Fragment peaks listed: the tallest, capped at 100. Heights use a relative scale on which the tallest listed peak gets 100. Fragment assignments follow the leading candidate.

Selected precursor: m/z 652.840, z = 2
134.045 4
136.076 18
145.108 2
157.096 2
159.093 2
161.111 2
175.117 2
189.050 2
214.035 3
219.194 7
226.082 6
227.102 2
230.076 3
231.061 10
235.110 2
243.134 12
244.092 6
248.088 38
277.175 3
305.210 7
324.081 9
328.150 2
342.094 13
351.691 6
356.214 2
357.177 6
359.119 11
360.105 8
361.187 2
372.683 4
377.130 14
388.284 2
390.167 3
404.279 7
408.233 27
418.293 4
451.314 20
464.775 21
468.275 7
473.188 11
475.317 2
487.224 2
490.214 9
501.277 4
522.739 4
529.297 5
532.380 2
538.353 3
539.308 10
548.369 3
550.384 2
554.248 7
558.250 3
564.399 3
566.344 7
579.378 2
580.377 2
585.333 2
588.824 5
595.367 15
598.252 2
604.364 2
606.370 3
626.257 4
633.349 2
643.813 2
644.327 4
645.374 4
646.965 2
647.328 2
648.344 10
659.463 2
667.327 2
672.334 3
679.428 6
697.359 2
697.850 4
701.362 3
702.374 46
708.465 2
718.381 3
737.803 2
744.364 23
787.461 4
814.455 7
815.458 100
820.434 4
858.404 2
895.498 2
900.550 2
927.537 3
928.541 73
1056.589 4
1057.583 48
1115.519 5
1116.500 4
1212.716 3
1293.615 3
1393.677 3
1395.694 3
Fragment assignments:
  134.045 y1
  248.088 y2
  377.130 y3
  490.214 y4
  468.275 b1
  539.308 b2
  702.374 b3
  815.458 b4
  928.541 b5
  1057.583 b6
  230.076 y2-H2O
  231.061 y2-NH3
  359.119 y3-H2O
  360.105 y3-NH3
  473.188 y4-NH3
  787.461 a4
  900.550 a5
  644.327 precursor-NH3++
  226.082 int EN-H2O
  243.134 int IE
  244.092 int EN
  356.214 int IIE
  357.177 int IEN
  136.076 immonium Y
  305.210 cleaved tag
Proposed peptides: {"(itraq8)-YAYIIEND": "firm, 99%"}
Formula: C53[13C]7H89N12[15N]O19
Intensity explained: 56%
Taxon: Phaeodactylum tricornutum
Residues the ladder does not order: none

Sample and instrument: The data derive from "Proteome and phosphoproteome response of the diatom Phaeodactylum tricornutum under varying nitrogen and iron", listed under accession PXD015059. The sample was prepared from Phaeodactylum tricornutum. The diatom Phaeodactylum tricornutum was grown under varying iron levels over a diel cycle, or under short-term nitrogen changes with different nitrogen sources. The proteome and phosphoproteome were profiled with iTRAQ labelling to find phosphorylation changes tied to nutrient status. Protease for the digest: trypsin. The experiment used LTQ Orbitrap Velos as its mass spectrometer.